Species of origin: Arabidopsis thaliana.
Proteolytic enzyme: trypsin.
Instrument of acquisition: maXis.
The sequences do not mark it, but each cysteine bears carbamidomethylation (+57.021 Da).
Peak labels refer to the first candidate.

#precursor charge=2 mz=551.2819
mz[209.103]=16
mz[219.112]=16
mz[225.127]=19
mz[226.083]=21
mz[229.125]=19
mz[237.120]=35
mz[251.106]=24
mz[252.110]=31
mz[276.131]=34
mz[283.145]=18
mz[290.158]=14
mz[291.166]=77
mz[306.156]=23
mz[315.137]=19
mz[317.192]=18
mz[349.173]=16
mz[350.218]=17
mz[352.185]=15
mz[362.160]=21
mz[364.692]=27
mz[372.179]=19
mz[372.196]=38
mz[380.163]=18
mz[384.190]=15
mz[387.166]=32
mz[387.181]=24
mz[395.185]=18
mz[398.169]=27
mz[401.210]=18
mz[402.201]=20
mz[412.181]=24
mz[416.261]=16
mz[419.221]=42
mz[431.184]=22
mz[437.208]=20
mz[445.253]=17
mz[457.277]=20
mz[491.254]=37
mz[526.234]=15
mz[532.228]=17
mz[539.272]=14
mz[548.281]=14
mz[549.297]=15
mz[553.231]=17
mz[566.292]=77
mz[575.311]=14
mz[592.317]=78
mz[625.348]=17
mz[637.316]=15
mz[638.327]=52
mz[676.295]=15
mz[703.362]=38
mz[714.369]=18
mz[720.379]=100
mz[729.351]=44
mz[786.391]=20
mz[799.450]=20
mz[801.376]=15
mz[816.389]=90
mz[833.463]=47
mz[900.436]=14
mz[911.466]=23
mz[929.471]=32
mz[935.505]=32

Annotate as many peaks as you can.
291.166  y3 +SGK
419.221  y4 +Q
566.292  y5 +F
729.351  y6 +Y
816.389  y7 +S
929.471  y8 +L
401.210  y4-H2O
402.201  y4-NH3
548.281  y5-H2O
911.466  y8-H2O
380.163  internal-SYF-H2O
398.169  internal-SYF

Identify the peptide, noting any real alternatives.
TALSYFQSGK (99%)

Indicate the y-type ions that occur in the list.
y3, y4, y5, y6, y7 and y8.

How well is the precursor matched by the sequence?
The mass error is -0.9 ppm, as the calculated m/z is 551.2824.

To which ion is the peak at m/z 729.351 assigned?
It is y6 at m/z 729.351: the last 6 residues (YFQSGK), charge 1+.